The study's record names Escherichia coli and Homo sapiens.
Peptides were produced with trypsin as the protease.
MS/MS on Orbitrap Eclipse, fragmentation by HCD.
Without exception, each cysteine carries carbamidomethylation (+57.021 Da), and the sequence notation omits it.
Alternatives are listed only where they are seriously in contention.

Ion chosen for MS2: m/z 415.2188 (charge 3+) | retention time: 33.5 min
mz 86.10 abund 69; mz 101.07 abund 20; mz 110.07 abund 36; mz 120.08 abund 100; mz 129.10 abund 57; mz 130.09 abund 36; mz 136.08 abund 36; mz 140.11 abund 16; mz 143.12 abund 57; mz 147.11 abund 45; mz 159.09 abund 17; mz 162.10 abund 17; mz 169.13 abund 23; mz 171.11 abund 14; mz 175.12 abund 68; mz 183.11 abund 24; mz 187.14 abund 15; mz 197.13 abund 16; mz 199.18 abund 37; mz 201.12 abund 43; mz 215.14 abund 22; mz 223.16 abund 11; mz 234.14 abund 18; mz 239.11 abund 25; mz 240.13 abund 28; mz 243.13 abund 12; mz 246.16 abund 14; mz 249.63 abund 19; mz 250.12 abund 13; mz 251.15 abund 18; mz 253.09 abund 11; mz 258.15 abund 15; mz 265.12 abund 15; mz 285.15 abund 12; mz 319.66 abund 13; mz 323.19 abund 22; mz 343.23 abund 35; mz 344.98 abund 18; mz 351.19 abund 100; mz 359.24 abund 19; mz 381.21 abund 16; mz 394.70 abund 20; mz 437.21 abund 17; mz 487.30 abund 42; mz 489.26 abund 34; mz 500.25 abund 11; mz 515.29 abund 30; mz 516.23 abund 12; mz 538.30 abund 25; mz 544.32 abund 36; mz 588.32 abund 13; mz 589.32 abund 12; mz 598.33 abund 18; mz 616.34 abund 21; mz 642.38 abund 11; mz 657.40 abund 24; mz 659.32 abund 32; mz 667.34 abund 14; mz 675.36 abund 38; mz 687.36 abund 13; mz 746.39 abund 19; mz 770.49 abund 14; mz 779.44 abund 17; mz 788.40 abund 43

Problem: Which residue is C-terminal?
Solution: Residue: arginine (R).

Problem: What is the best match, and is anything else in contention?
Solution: RGHFASVWQR
Chance of being right: 99%
Alternative assignments: none

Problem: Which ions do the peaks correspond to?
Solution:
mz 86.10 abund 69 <unknown>; mz 101.07 abund 20 <Q immonium>; mz 110.07 abund 36 <H immonium>; mz 120.08 abund 100 <F immonium>; mz 129.10 abund 57 <unknown>; mz 130.09 abund 36 <unknown>; mz 136.08 abund 36 <unknown>; mz 140.11 abund 16 <unknown>; mz 143.12 abund 57 <unknown>; mz 147.11 abund 45 <unknown>; mz 159.09 abund 17 <W immonium>; mz 162.10 abund 17 <unknown>; mz 169.13 abund 23 <unknown>; mz 171.11 abund 14 <unknown>; mz 175.12 abund 68 <y1>; mz 183.11 abund 24 <unknown>; mz 187.14 abund 15 <unknown>; mz 197.13 abund 16 <unknown>; mz 199.18 abund 37 <unknown>; mz 201.12 abund 43 <unknown>; mz 215.14 abund 22 <unknown>; mz 223.16 abund 11 <unknown>; mz 234.14 abund 18 <unknown>; mz 239.11 abund 25 <unknown>; mz 240.13 abund 28 <internal ASV-H2O>; mz 243.13 abund 12 <unknown>; mz 246.16 abund 14 <unknown>; mz 249.63 abund 19 <b4++>; mz 250.12 abund 13 <unknown>; mz 251.15 abund 18 <unknown>; mz 253.09 abund 11 <unknown>; mz 258.15 abund 15 <internal ASV>; mz 265.12 abund 15 <unknown>; mz 285.15 abund 12 <b5++>; mz 319.66 abund 13 <b6-H2O++>; mz 323.19 abund 22 <a3>; mz 343.23 abund 35 <unknown>; mz 344.98 abund 18 <unknown>; mz 351.19 abund 100 <b3>; mz 359.24 abund 19 <unknown>; mz 381.21 abund 16 <unknown>; mz 394.70 abund 20 <unknown>; mz 437.21 abund 17 <unknown>; mz 487.30 abund 42 <unknown>; mz 489.26 abund 34 <y3>; mz 500.25 abund 11 <unknown>; mz 515.29 abund 30 <unknown>; mz 516.23 abund 12 <unknown>; mz 538.30 abund 25 <unknown>; mz 544.32 abund 36 <unknown>; mz 588.32 abund 13 <y4>; mz 589.32 abund 12 <unknown>; mz 598.33 abund 18 <unknown>; mz 616.34 abund 21 <unknown>; mz 642.38 abund 11 <unknown>; mz 657.40 abund 24 <unknown>; mz 659.32 abund 32 <unknown>; mz 667.34 abund 14 <unknown>; mz 675.36 abund 38 <y5>; mz 687.36 abund 13 <unknown>; mz 746.39 abund 19 <y6>; mz 770.49 abund 14 <unknown>; mz 779.44 abund 17 <unknown>; mz 788.40 abund 43 <unknown>